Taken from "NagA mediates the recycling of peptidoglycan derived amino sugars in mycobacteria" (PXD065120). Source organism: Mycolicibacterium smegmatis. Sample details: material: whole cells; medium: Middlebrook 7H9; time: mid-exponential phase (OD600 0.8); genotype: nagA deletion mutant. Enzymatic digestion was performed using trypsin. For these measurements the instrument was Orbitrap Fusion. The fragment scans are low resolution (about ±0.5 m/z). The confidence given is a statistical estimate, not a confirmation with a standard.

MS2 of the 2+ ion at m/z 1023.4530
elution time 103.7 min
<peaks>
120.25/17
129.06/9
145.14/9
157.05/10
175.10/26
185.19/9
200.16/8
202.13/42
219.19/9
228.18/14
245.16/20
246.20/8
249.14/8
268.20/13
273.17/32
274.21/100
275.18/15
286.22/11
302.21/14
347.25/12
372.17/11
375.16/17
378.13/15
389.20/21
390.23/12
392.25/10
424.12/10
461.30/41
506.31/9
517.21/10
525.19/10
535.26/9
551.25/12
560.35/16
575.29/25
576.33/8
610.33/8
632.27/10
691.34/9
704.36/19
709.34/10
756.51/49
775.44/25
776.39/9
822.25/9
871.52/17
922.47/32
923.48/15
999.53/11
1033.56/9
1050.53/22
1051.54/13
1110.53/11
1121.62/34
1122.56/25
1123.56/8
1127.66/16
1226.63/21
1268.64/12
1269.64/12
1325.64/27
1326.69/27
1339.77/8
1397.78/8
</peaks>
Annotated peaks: 274.21 is y2, 756.51 is y13++, 202.13 is b3, 1121.62 is y9, 273.17 is b4, 922.47 is y7, 1326.69 is y11 iso1, 1325.64 is y11, 175.10 is y1, 1122.56 is y9 iso1, 575.29 is y4, 775.44 is y6, 1050.53 is y8, 389.20 is y3, 245.16 is a4, 704.36 is y5, 120.25 is imm F, 923.48 is y7 iso1, 1051.54 is y8 iso1, 1268.64 is y10, 1269.64 is y10 iso1, 372.17 is y3-NH3, 157.05 is y1-H2O, 632.27 is b7-H2O, 392.25 is a5, 517.21 is b6-H2O, 776.39 is y6 iso1, 535.26 is b6, 145.14 is b2, 576.33 is y4 iso1
Interpretation: SGGAFDDAGFAQFAEWDVR
Posterior probability: 99%
Calculated mass: 2044.8915 Da
Source protein: Acyl-CoA thioesterase 2 (tesB, A0QWG9)
Protein positions: 133-151
Organism: Mycolicibacterium smegmatis
Precursor neutral mass: 2044.891 Da
Order not fixed by the main ion series: S1-G2, F5-D6, D7-A8